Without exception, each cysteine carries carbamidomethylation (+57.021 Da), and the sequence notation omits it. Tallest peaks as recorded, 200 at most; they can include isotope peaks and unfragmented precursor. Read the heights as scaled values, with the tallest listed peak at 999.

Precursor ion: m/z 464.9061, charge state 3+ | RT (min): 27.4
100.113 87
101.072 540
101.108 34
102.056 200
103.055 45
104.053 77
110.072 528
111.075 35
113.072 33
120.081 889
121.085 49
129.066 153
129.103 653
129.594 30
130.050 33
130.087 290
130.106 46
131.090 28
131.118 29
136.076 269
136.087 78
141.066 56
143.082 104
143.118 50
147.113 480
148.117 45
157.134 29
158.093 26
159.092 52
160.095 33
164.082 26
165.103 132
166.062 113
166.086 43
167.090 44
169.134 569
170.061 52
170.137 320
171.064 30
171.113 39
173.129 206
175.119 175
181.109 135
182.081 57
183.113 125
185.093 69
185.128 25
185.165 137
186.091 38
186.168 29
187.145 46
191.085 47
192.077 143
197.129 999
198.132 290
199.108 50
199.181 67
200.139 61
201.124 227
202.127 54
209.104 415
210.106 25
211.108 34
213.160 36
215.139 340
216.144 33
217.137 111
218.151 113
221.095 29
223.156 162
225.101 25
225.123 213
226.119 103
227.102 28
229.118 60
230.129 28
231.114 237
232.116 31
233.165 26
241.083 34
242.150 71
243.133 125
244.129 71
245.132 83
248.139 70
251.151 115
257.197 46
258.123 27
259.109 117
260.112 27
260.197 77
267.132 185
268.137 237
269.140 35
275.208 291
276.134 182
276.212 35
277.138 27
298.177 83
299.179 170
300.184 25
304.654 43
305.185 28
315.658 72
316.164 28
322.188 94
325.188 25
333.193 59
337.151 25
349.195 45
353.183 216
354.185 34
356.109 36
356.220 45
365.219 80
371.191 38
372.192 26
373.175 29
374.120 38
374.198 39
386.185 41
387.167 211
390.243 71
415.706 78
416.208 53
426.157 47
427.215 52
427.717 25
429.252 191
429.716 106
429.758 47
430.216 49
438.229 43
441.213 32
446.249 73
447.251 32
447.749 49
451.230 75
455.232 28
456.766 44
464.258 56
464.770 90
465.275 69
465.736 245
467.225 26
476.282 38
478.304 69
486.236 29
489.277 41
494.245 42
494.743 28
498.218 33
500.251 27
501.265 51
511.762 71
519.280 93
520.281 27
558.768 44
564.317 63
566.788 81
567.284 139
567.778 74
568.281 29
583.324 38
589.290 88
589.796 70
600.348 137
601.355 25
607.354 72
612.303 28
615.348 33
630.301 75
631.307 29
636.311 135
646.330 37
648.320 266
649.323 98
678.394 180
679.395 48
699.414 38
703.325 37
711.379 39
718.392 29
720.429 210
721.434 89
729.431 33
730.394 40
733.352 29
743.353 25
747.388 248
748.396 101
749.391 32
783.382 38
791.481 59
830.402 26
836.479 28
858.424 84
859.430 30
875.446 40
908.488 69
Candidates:
1. ELQFQVEEDKK (0.99)
Modifications: none
Calculated monoisotopic mass: 1391.6933 Da
Cleavages seen: 8 of 10
Precursor neutral mass: 1391.696 Da
Ion assignments: 101.072 [Imm-Q] | 101.108 [Imm-K] | 102.056 [a1] | 120.081 [Imm-F] | 121.085 [Imm-F iso1] | 129.103 [y1-H2O] | 129.594 [y2-NH3^2+] | 130.087 [y1-NH3] | 131.090 [y1-NH3 iso1] | 147.113 [y1] | 148.117 [y1 iso1] | 215.139 [a2] | 216.144 [a2 iso1] | 225.123 [b2-H2O] | 243.133 [b2] | 257.197 [y2-H2O] | 275.208 [y2] | 276.212 [y2 iso1] | 315.658 [y5-H2O^2+] | 353.183 [b3-H2O] | 354.185 [b3-H2O iso1] | 356.109 [int EED-H2O] | 371.191 [b3] | 373.175 [int EDK] | 374.120 [int EED] | 374.198 [y6^2+] | 429.716 [y7-NH3^2+] | 430.216 [y7-NH3^2+ iso1] | 438.229 [y7^2+] | 500.251 [b4-H2O] | 501.265 [y4-H2O] | 511.762 [y8^2+] | 519.280 [y4] | 520.281 [y4 iso1] | 566.788 [y9-H2O^2+] | 648.320 [y5] | 649.323 [y5 iso1] | 747.388 [y6] | 748.396 [y6 iso1] | 858.424 [y7-NH3] | 859.430 [y7-NH3 iso1] | 875.446 [y7]

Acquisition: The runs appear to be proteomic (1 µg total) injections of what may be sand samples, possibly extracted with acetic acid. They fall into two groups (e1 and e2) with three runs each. The protein sample was treated with trypsin for digestion. Fragmentation mode: HCD.